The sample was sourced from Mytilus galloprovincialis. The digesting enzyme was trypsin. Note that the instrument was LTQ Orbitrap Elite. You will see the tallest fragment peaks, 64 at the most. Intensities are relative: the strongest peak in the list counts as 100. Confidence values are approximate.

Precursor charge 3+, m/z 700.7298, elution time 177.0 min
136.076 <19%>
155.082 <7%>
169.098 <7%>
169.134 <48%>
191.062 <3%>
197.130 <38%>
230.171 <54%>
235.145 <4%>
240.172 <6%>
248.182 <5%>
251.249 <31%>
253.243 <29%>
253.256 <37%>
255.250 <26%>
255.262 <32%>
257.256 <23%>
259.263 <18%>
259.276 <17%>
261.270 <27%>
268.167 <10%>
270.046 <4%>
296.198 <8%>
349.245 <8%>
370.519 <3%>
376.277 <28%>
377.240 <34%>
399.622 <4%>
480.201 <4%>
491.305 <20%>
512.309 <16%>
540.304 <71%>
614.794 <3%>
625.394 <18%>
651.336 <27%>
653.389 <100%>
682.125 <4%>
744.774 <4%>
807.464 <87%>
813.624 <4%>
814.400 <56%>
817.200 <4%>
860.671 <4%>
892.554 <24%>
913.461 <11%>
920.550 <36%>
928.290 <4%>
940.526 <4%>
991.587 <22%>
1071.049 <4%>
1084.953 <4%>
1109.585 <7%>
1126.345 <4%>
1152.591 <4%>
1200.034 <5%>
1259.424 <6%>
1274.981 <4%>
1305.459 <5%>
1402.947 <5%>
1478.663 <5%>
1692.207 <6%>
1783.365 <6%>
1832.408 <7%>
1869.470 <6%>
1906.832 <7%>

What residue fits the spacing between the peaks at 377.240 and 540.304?
The separation is 163.064, consistent with tyrosine (Y) at residue mass 163.063.

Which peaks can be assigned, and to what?
- y1 +K[+229.1629], 376.28
- y2 +D, 491.31
- y3 +C[+57.0215], 651.34
- y4 +Y, 814.40
- y5 +V, 913.46
- y7 +PV, 1109.59
- b1 +[+229.1629]-F, 377.24
- b2 +Y, 540.30
- b3 +L, 653.39
- b5 +PG, 807.46
- b6 +L, 920.55
- b7 +A, 991.59
- a1, 349.25
- a2, 512.31
- a3, 625.39
- a6, 892.55
- internal PG, 155.08
- internal AP, 169.10
- internal PV-CO, 169.13
- internal PV, 197.13
- internal LPG, 268.17
- internal PVV, 296.20
- Imm-Y, 136.08
- whole tag, 230.17

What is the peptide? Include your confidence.
1) [+229.1629]-FYLPGLAPVVYC[+57.0215]DK[+229.1629] | very high, 99%